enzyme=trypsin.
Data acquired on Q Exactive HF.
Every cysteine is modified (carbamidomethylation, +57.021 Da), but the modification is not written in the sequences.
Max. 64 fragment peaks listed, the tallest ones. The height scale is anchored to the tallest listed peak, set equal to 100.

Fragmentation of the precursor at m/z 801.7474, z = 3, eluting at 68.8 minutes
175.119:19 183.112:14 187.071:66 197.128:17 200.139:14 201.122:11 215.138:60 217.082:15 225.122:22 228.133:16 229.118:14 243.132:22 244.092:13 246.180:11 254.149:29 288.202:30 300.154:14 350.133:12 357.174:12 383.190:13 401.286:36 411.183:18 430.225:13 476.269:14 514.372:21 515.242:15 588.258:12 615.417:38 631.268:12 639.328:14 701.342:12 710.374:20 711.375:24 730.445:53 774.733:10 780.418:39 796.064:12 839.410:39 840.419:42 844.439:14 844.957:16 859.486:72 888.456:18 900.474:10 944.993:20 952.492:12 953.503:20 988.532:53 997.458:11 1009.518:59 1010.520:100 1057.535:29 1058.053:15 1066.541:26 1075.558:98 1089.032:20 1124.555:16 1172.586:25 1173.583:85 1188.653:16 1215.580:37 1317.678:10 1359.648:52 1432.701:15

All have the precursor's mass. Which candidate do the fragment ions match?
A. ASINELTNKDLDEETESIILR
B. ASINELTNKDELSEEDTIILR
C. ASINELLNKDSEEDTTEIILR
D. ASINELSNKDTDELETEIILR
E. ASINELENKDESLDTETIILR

B
Matched fragment ions of the b and y series: 12 for A, 18 for B, 9 for C, 10 for D and 10 for E.

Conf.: confident, 99%
What each peak is: 175.119 [y1+], 183.112 [internal SI-H2O], 197.128 [internal LT-H2O], 200.139 [internal IN-CO], 201.122 [internal SI], 215.138 [internal LT], 217.082 [internal SE], 225.122 [internal EL-H2O], 228.133 [internal IN], 243.132 [internal EL], 244.092 [internal NE], 254.149 [b3-H2O+], 288.202 [y2+], 357.174 [internal INE], 401.286 [y3+], 514.372 [y4+], 515.242 [b5+], 615.417 [y5+], 711.375 [b7-H2O+], 730.445 [y6+], 796.064 [precursor-NH3+++], 859.486 [y7+], 888.456 [y15++], 944.993 [y16++], 953.503 [b9-H2O+], 988.532 [y8+], 1009.518 [y17++], 1057.535 [y9-H2O+], 1066.541 [y18++], 1075.558 [y9+], 1188.653 [y10+], 1215.580 [b11+], 1317.678 [y11+], 1432.701 [y12+]